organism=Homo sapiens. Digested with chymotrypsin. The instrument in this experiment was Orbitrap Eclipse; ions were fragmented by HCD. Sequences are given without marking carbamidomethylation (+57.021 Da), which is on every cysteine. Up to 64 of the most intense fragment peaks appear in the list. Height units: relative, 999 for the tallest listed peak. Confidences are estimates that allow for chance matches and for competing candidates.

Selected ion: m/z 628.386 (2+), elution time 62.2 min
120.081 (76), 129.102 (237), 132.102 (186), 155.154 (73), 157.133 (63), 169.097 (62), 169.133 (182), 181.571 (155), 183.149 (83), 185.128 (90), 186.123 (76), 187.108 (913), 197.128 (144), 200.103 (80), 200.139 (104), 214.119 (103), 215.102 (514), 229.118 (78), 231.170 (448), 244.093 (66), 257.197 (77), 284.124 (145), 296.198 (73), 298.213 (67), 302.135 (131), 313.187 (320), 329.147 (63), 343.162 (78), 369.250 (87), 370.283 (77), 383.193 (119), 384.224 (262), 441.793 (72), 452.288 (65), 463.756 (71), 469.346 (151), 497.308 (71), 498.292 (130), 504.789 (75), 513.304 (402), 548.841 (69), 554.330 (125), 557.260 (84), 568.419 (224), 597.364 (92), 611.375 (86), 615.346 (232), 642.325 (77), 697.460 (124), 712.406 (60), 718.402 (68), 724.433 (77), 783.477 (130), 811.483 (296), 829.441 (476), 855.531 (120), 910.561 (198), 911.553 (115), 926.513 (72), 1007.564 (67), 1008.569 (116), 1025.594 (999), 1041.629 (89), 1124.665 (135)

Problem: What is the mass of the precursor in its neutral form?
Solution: 1254.757 Da [(m/z − 1.00728) × 2].

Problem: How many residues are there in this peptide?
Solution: Length: 11 residues.

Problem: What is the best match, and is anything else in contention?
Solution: KKLVVENVDVL (0.99)

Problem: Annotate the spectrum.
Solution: [(132.102, "y1"), (231.170, "y2"), (257.197, "b2"), (329.147, "internal NVD"), (343.162, "internal VEN"), (370.283, "b3"), (469.346, "b4"), (504.789, "b9-NH3 2+"), (513.304, "b9 2+"), (554.330, "b10-NH3 2+"), (568.419, "b5"), (697.460, "b6"), (910.561, "b8"), (1008.569, "b9-NH3"), (1025.594, "b9"), (1124.665, "b10")]
Likely also present: DVSVAKTQPVVL (2+, m/z 628.37): b2 215.102, b3 302.135, b8 829.441, y8 855.531, y10 1041.629